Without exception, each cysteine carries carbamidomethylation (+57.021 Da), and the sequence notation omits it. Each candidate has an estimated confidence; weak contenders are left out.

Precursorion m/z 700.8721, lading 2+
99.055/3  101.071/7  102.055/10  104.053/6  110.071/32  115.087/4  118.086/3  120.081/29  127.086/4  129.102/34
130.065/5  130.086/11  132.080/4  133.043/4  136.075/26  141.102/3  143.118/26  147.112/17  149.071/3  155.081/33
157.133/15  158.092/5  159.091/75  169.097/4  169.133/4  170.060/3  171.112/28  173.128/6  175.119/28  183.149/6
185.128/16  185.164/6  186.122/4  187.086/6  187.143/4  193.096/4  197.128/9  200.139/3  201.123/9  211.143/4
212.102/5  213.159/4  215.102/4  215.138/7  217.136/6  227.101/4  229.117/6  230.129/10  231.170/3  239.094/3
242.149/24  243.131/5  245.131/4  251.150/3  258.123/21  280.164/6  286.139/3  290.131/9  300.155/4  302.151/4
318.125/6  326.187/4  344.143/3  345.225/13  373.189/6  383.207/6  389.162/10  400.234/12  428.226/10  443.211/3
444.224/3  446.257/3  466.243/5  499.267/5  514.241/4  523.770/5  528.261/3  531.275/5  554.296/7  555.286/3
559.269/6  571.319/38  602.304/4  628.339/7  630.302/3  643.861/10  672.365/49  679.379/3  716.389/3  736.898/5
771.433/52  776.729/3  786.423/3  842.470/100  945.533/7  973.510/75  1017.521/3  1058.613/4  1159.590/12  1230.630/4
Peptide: GLAWMAVTPEGIR (0.99)
PTMs: none; Elemental formula: C63H101N17O17S; Monoisotopic mass: 1399.7282 Da; Share of listed intensity explained: 61%; Cleavages seen: 9 of 12; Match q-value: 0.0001
Ion assignments:
mz,ion
842.470,y8
973.510,y9
159.091,imm. W
771.433,y7
672.365,y6
571.319,y5
175.119,y1
171.112,b2
143.118,a2
242.149,b3
258.123,int(AW)
185.128,int(LA)
157.133,int(LA-CO)
345.225,y3
400.234,a4
1159.590,y10
428.226,b4
230.129,int(AW-CO)
389.162,int(AWM)
102.055,imm. E
201.123,int(VT)
290.131,int(WM-CO)
554.296,y5-NH3
173.128,int(VT-CO)
559.269,b5
104.053,imm. M
318.125,int(WM)
531.275,a5
158.092,y1-NH3
227.101,int(PE)
302.151,int(MAV)
1230.630,y11
300.155,int(EGI)
630.302,b6

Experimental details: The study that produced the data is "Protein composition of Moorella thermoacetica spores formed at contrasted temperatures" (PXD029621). This sample is of Moorella thermoacetica ATCC 39073 origin. Spores lysed by bead beating, proteins given a short SDS-PAGE migration and in-gel trypsin digestion; nanoLC C18 75-min gradient on a Q Exactive Plus, data-dependent HCD, label-free spectral counting. Sample details: strain: ATCC 39073; material: spores; treatment: sporulation at 55 °C; medium: meat liver agar; extract: total spore protein extract. Enzymatic digestion was performed using trypsin. The fragmentation method was HCD, and the measurements were made on Exactive Plus.